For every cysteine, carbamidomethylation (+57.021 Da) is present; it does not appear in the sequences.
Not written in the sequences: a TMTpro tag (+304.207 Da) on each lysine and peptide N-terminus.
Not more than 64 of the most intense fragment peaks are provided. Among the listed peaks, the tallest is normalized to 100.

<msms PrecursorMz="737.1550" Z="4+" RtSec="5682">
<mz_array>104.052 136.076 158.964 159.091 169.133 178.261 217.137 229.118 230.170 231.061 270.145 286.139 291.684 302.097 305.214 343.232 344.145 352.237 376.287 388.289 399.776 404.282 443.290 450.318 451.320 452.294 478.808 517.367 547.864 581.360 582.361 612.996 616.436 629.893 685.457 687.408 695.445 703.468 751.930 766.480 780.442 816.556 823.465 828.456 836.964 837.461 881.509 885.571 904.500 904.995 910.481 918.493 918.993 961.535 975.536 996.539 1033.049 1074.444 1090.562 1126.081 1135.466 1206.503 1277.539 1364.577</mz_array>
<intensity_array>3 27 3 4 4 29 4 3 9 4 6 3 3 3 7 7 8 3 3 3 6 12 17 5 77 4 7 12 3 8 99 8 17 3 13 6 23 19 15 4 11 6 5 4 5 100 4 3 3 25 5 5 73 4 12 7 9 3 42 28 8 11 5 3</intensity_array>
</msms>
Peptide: VLVSLSAAGRDEGNYLDDALMK (confidence 0.99)
Modified residues: only the fixed ones | Mass error: +2.8 ppm | Share of listed intensity explained: 76% | Bond coverage: 17 of 21 | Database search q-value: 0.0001 | Neutral mass: 2944.591 Da | Order taken from the database: S6-R10
Ions assigned:
837.461 → b14^2+
582.361 → y2
451.320 → y1
918.993 → b15^2+
1090.562 → b18^2+
1126.081 → b19^2+
136.076 → imm. Y
695.445 → y3
703.468 → b4
616.436 → b3
751.930 → b12^2+
685.457 → b4-H2O
975.536 → b16^2+
517.367 → b2
404.282 → b1
780.442 → b13^2+
1033.049 → b17^2+
344.145 → int LDD
305.214 → whole tag
996.539 → y6
816.556 → b5
687.408 → b11^2+
910.481 → b15-NH3^2+
828.456 → b14-H2O^2+
766.480 → y4
881.509 → y5
231.061 → int DD
885.571 → b6-H2O
229.118 → int LD
629.893 → b10^2+
104.052 → imm. M
302.097 → int DEG
291.684 → y2^2+
376.287 → a1

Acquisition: This one is from Mus musculus. Sample conditions: material: heart. Proteins were cut into peptides with trypsin. Instrument: Orbitrap Fusion Lumos; fragmentation: HCD.